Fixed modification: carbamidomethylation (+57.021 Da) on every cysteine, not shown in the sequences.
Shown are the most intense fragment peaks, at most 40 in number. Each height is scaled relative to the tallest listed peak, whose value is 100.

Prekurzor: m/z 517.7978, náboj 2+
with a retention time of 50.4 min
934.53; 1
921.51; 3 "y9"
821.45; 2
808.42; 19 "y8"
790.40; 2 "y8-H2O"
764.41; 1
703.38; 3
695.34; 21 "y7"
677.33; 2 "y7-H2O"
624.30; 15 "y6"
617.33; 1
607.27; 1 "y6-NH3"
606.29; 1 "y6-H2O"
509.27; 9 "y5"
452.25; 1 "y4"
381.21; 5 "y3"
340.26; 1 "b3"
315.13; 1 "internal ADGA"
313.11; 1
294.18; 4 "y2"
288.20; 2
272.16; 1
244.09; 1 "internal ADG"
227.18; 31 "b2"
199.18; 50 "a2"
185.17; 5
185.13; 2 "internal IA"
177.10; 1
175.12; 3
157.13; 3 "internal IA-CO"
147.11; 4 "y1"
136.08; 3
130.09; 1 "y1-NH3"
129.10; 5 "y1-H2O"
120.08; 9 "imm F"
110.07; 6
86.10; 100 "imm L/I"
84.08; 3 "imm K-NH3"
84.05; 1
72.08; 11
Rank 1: ILIADGASFK [99%]
Modifications: none; Elemental formula: C48H79N11O14; Calculated monoisotopic mass: 1033.5808 Da; Error: +0.2 ppm; Bond coverage: 9 of 9; Source protein: Bactofilin BacO (bacO, Q1D3H1); Location: 107-116; Protein's organism: Myxococcus xanthus; Order taken from the database: none

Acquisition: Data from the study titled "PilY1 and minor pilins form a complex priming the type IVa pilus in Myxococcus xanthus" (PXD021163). The material is from Myxococcus xanthus DK 1622. Sample details: strain: DK1622 derivative. Cleavage enzyme: trypsin. Spectrometer: Q Exactive.